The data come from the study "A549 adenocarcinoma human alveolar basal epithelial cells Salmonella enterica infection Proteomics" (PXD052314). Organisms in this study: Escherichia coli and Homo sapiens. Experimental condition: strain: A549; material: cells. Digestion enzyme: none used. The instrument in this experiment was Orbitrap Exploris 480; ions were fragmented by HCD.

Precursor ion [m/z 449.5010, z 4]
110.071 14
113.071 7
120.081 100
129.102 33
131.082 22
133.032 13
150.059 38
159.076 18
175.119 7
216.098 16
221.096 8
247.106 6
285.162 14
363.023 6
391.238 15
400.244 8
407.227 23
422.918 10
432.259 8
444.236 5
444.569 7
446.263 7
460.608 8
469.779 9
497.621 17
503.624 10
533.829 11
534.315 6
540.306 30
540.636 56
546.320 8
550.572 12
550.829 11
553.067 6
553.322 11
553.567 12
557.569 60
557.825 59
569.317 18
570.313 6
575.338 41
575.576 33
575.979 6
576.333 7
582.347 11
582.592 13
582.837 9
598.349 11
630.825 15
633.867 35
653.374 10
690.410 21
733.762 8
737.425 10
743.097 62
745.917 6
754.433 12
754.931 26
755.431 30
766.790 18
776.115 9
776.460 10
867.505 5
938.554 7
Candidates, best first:
1. ASQELAEKALGKHKER - 99%
PTMs: none | Chemical formula: C76H131N25O25 | Mass error: +0.1 ppm | Share of listed intensity explained: 25% | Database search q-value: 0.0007 | Source protein: Heterogeneous nuclear ribonucleoprotein F (HNRNPF, P52597) | Neutral mass: 1793.975 Da | Order not fixed by the main ion series: A1-S2, A9-L10, G11-K12, K14-E15
Interpreted peaks: [(633.867, "y11++"), (755.431, "y13++ 13C"), (754.931, "y13++"), (131.082, "a2"), (690.410, "y12++"), (159.076, "b2"), (569.317, "y4"), (110.071, "imm H"), (285.162, "y4++"), (754.433, "y6"), (533.829, "y9++"), (598.349, "y10++"), (422.918, "y11+++"), (503.624, "y13+++"), (469.779, "y8++"), (432.259, "y3"), (460.608, "y12+++"), (938.554, "y8"), (175.119, "y1")]